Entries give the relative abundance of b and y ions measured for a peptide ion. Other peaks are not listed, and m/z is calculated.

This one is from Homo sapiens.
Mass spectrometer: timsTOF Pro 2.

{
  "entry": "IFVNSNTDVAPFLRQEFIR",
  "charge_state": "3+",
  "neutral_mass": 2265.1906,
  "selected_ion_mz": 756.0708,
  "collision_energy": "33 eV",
  "ms2": [[261.160, 18, "b2"], [360.228, 45, "b3"], [435.271, 8, "y3"], [474.271, 20, "b4"], [481.283, 7, "y7++"], [564.314, 21, "y4"], [603.343, 30, "y9++"], [638.862, 24, "y10++"], [688.396, 48, "y11++"], [692.373, 18, "y5"], [745.909, 29, "y12++"], [796.433, 46, "y13++"], [853.455, 38, "y14++"], [896.971, 19, "y15++"], [953.992, 37, "y16++"], [1003.526, 100, "y17++"], [1077.061, 51, "y18++"]]
}

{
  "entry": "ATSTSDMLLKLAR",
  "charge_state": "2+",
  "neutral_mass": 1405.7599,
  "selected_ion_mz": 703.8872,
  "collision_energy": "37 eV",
  "ms2": [[246.156, 20, "y2"], [359.240, 44, "y3"], [448.204, 60, "b5"], [487.335, 61, "y4"], [563.231, 36, "b6"], [600.419, 100, "y5"], [694.271, 55, "b7"], [713.503, 34, "y6"], [844.544, 52, "y7"], [959.571, 34, "y8"], [1046.603, 98, "y9"], [1147.650, 8, "y10"], [1234.682, 24, "y11"]]
}

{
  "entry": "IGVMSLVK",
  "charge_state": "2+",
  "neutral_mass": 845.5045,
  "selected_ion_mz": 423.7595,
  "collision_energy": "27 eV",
  "ms2": [[246.181, 100, "y2"], [359.265, 66, "y3"], [446.297, 65, "y4"], [488.254, 60, "b5"], [577.338, 69, "y5"], [676.406, 31, "y6"], [733.428, 77, "y7"]]
}

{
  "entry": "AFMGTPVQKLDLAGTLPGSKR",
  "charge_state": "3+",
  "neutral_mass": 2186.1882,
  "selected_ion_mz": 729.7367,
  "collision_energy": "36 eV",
  "ms2": [[219.113, 36, "b2"], [272.664, 53, "y5++"], [350.153, 40, "b3"], [390.246, 41, "y3"], [443.759, 44, "y9++"], [447.267, 19, "y4"], [500.301, 23, "y10++"], [508.222, 23, "b5"], [544.320, 81, "y5"], [557.814, 19, "y11++"], [594.808, 62, "b11++"], [614.356, 34, "y12++"], [651.350, 39, "b12++"], [657.404, 44, "y6"], [678.404, 47, "y13++"], [704.344, 10, "b7"], [715.379, 47, "b14++"], [742.433, 55, "y14++"], [758.452, 36, "y7"], [815.473, 100, "y8"], [822.445, 41, "b16++"], [832.402, 18, "b8"], [840.494, 66, "y16++"], [886.510, 36, "y9"], [891.018, 21, "y17++"], [919.528, 21, "y18++"], [985.049, 31, "y19++"], [999.595, 29, "y10"], [1114.621, 23, "y11"], [1188.608, 18, "b11"], [1227.706, 18, "y12"], [1301.692, 9, "b12"], [1355.801, 52, "y13"], [1483.859, 8, "y14"], [1530.798, 10, "b15"]]
}

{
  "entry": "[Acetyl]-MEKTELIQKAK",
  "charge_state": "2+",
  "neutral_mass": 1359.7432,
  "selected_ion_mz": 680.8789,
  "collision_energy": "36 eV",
  "ms2": [[474.303, 87, "y4"], [532.244, 100, "b4"], [587.388, 38, "y5"], [700.472, 16, "y6"], [829.514, 98, "y7"], [930.562, 36, "y8"]]
}

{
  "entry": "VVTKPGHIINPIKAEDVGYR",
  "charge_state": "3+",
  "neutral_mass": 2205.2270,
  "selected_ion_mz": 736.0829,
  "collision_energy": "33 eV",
  "ms2": [[416.756, 49, "b8++"], [494.272, 35, "y4"], [578.846, 43, "b11++"], [799.475, 88, "b15++"], [809.379, 14, "y7"], [889.981, 61, "y16++"], [937.474, 71, "y8"], [954.029, 100, "y17++"], [1004.552, 14, "y18++"], [1147.611, 14, "y10"]]
}

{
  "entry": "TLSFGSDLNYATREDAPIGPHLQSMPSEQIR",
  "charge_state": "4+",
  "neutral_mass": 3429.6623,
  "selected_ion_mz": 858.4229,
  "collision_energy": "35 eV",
  "ms2": [[215.139, 86, "b2"], [302.171, 20, "b3"], [365.198, 100, "y6++"], [416.262, 55, "y3"], [593.293, 100, "b6"], [708.320, 20, "b7"], [729.389, 45, "y6"], [871.405, 53, "b16++"], [880.959, 43, "y16++"], [947.461, 24, "y8"], [976.473, 84, "b18++"], [1075.520, 45, "y9"], [1188.604, 49, "y10"], [1479.737, 71, "y13"]]
}

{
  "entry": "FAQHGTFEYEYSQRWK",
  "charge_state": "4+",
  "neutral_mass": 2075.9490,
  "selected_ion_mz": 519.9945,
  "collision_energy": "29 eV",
  "ms2": [[333.192, 37, "y2"], [489.293, 72, "y3"], [580.280, 58, "y8++"], [617.352, 77, "y4"], [642.299, 37, "b6"], [644.801, 60, "y9++"], [704.384, 88, "y5"], [718.336, 67, "y10++"], [865.900, 100, "y13++"], [867.447, 22, "y6"], [996.490, 65, "y7"], [1159.553, 17, "y8"], [1210.516, 17, "b10"]]
}

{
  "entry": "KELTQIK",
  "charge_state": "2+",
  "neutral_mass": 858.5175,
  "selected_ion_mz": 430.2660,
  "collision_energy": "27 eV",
  "ms2": [[260.197, 16, "y2"], [371.229, 59, "b3"], [472.277, 33, "b4"], [489.303, 89, "y4"], [600.335, 64, "b5"], [602.387, 99, "y5"], [713.419, 95, "b6"], [731.430, 100, "y6"]]
}

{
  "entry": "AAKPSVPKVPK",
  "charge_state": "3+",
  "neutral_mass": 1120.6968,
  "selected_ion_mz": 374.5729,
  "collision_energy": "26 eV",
  "ms2": [[244.166, 100, "y2"], [271.176, 84, "b3"], [284.694, 24, "y5++"], [343.234, 56, "y3"], [455.261, 73, "b5"], [471.329, 73, "y4"], [488.303, 38, "b10++"], [554.330, 67, "b6"], [568.382, 68, "y5"], [754.482, 35, "y7"], [851.535, 16, "y8"]]
}

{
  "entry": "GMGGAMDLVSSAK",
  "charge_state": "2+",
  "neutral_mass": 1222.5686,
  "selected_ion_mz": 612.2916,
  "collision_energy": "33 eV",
  "ms2": [[392.214, 34, "y4"], [719.393, 100, "y7"], [850.434, 39, "y8"], [921.471, 53, "y9"], [978.492, 18, "y10"], [1035.514, 79, "y11"]]
}

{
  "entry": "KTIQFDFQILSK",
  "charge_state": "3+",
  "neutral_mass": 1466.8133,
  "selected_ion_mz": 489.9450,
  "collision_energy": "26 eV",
  "ms2": [[234.145, 27, "y2"], [347.229, 100, "y3"], [368.224, 43, "y6++"], [460.313, 35, "y4"], [471.293, 37, "b4"], [588.372, 10, "y5"], [618.361, 37, "b5"], [733.388, 28, "b6"], [735.440, 52, "y6"], [850.467, 61, "y7"], [880.456, 10, "b7"], [1008.515, 27, "b8"], [1121.599, 11, "b9"]]
}

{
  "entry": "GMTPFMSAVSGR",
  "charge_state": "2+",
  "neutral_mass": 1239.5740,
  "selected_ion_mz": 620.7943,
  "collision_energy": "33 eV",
  "ms2": [[232.140, 20, "y2"], [290.117, 18, "b3"], [319.172, 35, "y3"], [418.241, 45, "y4"], [489.278, 32, "y5"], [534.238, 27, "b5"], [576.310, 62, "y6"], [707.350, 100, "y7"], [752.311, 25, "b7"], [854.419, 32, "y8"], [951.472, 59, "y9"], [1052.519, 11, "y10"]]
}